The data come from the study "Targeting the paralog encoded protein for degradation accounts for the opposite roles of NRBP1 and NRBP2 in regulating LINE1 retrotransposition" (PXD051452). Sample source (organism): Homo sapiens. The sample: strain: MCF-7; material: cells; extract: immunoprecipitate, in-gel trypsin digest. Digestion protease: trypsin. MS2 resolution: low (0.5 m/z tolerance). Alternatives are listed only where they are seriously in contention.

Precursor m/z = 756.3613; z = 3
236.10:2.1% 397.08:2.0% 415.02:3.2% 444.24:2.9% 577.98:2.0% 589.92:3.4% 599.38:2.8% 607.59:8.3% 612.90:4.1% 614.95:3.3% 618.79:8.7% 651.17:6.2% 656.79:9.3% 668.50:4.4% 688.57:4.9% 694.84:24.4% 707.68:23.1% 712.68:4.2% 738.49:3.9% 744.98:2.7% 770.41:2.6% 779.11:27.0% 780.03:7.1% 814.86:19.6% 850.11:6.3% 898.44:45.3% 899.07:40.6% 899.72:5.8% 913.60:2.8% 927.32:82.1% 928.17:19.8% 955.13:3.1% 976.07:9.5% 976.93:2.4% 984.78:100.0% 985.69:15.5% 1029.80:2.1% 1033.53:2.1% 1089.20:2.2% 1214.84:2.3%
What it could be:
1. DALDGPAAE[+14.0157]AEPEHSFDGLRR 0.35
2. something else 0.65
Ion assignments: 607.59 is y10(2+), 707.68 is y12(2+), 779.11 is y13(2+), 814.86 is y14(2+), 850.11 is y15(2+), 898.44 is y16(2+), 927.32 is y17(2+), 618.79 is y17(3+), 984.78 is y18(2+), 656.79 is y18(3+), 694.84 is y19(3+), 415.02 is b4, 397.08 is b4-H2O